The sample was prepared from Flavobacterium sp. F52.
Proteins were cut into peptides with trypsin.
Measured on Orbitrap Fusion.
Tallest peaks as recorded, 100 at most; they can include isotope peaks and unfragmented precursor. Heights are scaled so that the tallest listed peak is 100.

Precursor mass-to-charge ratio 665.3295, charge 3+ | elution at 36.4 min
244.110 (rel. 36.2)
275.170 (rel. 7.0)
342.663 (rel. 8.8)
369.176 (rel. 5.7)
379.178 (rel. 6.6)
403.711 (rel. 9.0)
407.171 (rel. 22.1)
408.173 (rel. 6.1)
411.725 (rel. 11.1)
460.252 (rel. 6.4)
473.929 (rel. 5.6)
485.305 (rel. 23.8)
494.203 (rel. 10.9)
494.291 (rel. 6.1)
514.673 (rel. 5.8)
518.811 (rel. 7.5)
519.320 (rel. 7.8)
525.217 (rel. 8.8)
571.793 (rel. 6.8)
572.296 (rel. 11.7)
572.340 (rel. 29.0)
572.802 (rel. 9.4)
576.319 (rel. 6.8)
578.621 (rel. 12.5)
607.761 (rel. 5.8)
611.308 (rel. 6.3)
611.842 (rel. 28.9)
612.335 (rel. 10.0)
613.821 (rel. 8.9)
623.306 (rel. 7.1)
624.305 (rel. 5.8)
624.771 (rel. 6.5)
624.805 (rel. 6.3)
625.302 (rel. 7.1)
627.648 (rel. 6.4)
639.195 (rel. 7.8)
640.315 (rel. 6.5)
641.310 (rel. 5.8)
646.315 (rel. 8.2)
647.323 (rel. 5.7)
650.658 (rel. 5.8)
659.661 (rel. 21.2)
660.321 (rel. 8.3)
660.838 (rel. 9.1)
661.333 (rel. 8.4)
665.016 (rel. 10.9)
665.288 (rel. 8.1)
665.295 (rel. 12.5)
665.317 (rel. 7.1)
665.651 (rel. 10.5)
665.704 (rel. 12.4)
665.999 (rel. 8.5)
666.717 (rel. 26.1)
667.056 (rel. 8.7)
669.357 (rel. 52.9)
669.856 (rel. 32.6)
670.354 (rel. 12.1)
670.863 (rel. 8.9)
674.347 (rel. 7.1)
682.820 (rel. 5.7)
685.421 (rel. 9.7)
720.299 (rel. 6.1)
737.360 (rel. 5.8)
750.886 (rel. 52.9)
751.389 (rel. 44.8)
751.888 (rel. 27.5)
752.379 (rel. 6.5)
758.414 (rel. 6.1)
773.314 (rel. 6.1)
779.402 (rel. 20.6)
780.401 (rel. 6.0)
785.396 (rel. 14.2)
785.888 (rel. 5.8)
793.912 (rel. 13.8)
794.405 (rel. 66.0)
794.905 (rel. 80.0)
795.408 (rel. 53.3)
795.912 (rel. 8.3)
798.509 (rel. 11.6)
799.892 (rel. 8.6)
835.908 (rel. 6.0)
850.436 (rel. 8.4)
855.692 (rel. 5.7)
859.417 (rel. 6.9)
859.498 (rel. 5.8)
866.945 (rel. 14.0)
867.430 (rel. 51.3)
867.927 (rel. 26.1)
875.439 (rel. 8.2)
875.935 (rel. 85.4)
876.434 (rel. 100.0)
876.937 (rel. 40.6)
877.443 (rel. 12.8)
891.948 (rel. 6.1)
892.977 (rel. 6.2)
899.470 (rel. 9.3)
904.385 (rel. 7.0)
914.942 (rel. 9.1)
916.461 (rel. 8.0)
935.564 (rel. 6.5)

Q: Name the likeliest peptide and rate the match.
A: GWYSYN(deam)ADTHIISPIAGK
Estimated confidence: very high, 98%
Alternative assignments: none

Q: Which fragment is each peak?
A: 244.110 = b2+ | 275.170 = y3+ | 379.178 = a3+ | 407.171 = b3+ | 408.173 = b3+ isotope | 485.305 = y5+ | 494.203 = b4+ | 518.811 = y10++ | 572.340 = y6+ | 576.319 = y11++ | 611.842 = y12++ | 646.315 = y17+++ | 659.661 = precursor-NH3+++ | 660.838 = y13-NH3++ | 669.357 = y13++ | 669.856 = y13++ isotope | 670.354 = y13++ 2nd isotope | 685.421 = y7+ | 750.886 = y14++ | 751.389 = y14++ isotope | 751.888 = y14++ 2nd isotope | 785.396 = y15-H2O++ | 785.888 = y15-NH3++ | 794.405 = y15++ | 794.905 = y15++ isotope | 795.408 = y15++ 2nd isotope | 795.912 = y15++ 3rd isotope | 798.509 = y8+ | 866.945 = y16-H2O++ | 867.430 = y16-NH3++ | 867.927 = y16-NH3++ isotope | 875.935 = y16++ | 876.434 = y16++ isotope | 876.937 = y16++ 2nd isotope | 877.443 = y16++ 3rd isotope | 935.564 = y9+